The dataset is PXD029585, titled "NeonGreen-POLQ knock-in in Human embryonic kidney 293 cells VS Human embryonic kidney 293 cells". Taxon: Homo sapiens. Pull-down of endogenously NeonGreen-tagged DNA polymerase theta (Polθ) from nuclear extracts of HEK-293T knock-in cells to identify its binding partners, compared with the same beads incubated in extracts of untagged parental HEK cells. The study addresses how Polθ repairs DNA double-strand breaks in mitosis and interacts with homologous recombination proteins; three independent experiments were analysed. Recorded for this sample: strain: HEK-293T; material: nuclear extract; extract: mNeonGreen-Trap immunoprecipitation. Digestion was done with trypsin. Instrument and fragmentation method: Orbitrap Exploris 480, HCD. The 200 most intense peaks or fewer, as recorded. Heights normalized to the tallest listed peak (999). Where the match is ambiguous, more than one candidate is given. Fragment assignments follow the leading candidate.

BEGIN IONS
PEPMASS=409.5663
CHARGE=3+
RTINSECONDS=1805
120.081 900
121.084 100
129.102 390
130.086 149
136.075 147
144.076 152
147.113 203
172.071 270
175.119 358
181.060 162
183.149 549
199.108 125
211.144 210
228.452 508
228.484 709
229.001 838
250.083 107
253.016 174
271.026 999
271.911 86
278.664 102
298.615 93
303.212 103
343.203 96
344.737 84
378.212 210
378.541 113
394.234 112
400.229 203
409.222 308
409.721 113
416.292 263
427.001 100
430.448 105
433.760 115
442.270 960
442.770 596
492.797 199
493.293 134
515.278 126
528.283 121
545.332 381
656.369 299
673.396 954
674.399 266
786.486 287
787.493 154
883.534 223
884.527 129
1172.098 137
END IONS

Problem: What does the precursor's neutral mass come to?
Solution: Neutral mass: 1225.677 Da; formula: (m/z − 1.00728) × 3.

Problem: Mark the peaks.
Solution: y1-H2O (129.10), y1-NH3 (130.09), a2 (144.08), y1 (147.11), b2 (172.07), y2 (303.21), y3 (416.29), y7-NH3++ (433.76), y7++ (442.27), y7++ M+1 (442.77), y8++ (492.80), y4 (545.33), y5-NH3 (656.37), y5 (673.40), y5 M+1 (674.40), y6 (786.49), y6 M+1 (787.49), y7 (883.53)

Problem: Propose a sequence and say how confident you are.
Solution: NGATPIQELRK, near certain

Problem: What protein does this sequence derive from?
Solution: Cytoskeleton-associated protein 2-like (CKAP2L, Q8IYA6), residues 583 to 593.

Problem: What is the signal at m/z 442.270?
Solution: m/z 442.270 corresponds to y7++, i.e. the last 7 residues (PIQELRK), charge 2+.